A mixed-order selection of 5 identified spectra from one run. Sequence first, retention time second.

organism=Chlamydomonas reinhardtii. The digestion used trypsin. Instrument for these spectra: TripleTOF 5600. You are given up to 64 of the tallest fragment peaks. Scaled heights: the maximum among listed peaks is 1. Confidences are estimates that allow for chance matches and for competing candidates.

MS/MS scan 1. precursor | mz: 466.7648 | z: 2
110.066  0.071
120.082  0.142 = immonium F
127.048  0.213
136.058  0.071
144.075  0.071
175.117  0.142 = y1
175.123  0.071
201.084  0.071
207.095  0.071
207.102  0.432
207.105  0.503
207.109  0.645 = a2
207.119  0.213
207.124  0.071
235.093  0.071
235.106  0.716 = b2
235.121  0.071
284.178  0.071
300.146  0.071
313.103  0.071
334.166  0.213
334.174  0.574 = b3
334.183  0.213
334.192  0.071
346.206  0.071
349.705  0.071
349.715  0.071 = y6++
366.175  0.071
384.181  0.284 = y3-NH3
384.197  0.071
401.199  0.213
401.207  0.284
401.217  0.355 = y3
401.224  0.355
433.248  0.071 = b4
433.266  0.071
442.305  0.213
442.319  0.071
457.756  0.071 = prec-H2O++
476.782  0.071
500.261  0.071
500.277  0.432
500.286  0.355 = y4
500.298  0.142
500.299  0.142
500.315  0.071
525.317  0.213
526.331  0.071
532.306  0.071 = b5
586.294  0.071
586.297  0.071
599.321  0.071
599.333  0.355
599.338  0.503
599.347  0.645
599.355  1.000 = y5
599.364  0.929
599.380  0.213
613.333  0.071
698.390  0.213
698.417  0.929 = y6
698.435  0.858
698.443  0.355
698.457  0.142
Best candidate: SFVVVPER 0.95
RT: 58.6 min

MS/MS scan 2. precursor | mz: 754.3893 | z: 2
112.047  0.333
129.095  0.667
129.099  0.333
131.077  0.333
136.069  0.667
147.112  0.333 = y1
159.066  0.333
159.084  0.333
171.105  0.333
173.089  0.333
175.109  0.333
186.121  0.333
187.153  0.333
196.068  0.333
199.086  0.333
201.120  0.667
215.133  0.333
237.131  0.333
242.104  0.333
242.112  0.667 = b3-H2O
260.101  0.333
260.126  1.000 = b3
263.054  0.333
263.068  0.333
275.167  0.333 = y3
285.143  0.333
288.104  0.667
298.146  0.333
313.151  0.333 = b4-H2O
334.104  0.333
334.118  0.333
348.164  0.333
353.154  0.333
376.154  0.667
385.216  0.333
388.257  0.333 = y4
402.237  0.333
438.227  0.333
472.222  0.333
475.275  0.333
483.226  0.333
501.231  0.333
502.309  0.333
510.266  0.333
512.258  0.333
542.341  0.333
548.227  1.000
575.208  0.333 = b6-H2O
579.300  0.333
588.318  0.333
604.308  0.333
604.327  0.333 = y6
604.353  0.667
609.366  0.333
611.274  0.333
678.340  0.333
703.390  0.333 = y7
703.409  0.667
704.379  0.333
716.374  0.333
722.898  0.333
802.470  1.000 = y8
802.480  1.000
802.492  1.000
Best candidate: SATADM(+15.99)IVVESLAGK 0.99
RT: 70.1 min

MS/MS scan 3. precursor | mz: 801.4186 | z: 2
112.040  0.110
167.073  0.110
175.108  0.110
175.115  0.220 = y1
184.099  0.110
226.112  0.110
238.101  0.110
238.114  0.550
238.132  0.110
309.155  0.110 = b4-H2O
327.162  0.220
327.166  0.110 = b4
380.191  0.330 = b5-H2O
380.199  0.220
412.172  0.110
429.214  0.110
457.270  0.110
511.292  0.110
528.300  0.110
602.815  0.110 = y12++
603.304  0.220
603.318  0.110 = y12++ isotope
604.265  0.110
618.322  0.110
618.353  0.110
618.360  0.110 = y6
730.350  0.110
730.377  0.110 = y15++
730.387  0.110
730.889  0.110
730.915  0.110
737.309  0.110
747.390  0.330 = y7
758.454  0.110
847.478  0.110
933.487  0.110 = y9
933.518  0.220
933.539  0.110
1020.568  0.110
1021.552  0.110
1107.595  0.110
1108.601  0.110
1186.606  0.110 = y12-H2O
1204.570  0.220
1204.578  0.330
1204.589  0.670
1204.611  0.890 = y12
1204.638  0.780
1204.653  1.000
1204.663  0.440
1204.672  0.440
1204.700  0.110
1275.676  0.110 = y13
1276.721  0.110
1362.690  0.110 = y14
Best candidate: AAPSAPSSSVESISGVR 0.99
RT: 55.1 min

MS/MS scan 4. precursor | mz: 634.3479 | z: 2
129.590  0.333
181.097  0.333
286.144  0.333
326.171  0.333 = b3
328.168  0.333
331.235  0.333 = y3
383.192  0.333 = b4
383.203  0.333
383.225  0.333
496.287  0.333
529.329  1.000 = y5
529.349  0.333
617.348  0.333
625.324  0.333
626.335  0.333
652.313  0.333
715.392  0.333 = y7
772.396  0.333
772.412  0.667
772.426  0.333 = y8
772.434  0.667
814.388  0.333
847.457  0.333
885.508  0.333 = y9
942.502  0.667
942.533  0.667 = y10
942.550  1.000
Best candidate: DPLGLGADPTALK 0.99
RT: 67.8 min

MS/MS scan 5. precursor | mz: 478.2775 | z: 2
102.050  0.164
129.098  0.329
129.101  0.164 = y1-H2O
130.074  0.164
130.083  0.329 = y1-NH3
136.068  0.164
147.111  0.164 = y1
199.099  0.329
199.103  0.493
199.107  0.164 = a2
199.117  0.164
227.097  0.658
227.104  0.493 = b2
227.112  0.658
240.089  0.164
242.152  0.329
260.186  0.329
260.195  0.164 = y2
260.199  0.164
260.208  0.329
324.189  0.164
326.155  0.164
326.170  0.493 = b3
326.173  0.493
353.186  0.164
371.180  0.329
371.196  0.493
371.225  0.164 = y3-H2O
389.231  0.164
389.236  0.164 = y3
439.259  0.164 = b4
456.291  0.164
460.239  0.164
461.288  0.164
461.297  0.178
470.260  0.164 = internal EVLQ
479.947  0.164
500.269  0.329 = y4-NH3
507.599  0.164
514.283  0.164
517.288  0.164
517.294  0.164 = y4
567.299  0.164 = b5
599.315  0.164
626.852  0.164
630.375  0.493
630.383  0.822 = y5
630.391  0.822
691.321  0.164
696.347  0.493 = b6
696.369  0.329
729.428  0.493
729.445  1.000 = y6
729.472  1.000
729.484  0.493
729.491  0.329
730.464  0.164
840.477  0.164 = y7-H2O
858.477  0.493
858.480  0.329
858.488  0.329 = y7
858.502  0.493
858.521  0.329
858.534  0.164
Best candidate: PEVLQELK 0.99
RT: 57.4 min